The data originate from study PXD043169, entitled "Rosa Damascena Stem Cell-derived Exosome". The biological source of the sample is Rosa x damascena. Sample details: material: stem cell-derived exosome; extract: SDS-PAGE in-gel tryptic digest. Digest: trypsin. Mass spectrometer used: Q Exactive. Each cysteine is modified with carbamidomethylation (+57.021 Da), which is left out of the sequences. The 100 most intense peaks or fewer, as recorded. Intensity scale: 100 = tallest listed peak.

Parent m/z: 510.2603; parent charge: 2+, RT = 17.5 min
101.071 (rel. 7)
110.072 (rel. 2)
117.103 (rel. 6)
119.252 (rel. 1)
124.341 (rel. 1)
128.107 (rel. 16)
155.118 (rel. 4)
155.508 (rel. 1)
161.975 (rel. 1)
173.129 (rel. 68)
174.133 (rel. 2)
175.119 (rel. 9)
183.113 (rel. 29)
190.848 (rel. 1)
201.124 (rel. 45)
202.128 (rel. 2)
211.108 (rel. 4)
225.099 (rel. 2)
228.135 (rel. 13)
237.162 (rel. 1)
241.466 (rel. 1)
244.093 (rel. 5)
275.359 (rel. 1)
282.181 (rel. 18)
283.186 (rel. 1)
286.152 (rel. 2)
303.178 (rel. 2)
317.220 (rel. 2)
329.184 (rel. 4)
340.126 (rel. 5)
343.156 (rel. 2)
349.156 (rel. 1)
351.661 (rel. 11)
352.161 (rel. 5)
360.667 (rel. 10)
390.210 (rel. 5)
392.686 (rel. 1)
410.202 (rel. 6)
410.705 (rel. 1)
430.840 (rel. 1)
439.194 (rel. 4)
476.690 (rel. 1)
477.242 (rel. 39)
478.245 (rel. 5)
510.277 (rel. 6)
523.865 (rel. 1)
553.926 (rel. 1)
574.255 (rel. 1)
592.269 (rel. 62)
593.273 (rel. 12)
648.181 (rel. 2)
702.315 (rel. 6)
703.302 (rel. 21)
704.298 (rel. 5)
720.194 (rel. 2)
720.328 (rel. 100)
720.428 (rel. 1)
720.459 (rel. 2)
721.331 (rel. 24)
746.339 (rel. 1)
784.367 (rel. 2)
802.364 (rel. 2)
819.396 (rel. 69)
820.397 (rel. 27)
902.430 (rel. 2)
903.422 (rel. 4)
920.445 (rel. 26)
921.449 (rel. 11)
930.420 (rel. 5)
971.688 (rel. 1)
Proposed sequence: VTVQDSSQR
Probability correct: 0.99
Theoretical neutral mass: 1018.5043 Da
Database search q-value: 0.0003
Order taken from the database: none
What each peak is: 101.071 (immonium Q), 173.129 (a2), 174.133 (a2 M+1), 175.119 (y1), 183.113 (b2-18), 201.124 (b2), 202.128 (b2 M+1), 228.135 (internal VQ), 244.093 (internal QD), 282.181 (b3-18), 283.186 (b3-18 M+1), 286.152 (y2-17), 303.178 (y2), 329.184 (internal TVQ), 351.661 (y6-18^2), 352.161 (y6-18^2 M+1), 360.667 (y6^2), 390.210 (y3), 410.202 (y7^2), 410.705 (y7^2 M+1), 477.242 (y4), 478.245 (y4 M+1), 574.255 (y5-18), 592.269 (y5), 593.273 (y5 M+1), 702.315 (y6-18), 703.302 (y6-17), 720.328 (y6), 721.331 (y6 M+1), 802.364 (y7-17), 819.396 (y7), 820.397 (y7 M+1), 902.430 (y8-18), 903.422 (y8-17), 920.445 (y8), 921.449 (y8 M+1)